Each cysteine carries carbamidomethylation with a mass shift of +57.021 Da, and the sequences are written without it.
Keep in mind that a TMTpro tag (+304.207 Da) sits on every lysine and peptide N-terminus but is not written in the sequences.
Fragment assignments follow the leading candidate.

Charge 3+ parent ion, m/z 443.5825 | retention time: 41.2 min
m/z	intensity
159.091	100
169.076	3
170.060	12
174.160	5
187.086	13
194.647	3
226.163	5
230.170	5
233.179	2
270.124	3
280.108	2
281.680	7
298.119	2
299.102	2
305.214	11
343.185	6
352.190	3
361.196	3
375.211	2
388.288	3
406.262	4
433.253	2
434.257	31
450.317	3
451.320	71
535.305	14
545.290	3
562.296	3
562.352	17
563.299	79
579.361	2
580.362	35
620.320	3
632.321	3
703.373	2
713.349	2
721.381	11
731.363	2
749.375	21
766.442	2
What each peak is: none
Top candidate: unidentified
Measured neutral mass: 1327.726 Da

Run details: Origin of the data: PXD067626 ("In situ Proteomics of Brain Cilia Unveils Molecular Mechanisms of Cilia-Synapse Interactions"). In terms of species, the sample is from Mus musculus. Sample details: extract: streptavidin-enriched biotinylated proteins; fraction: fraction 1. The peptides result from digestion with trypsin. MS2 fragmentation method: HCD.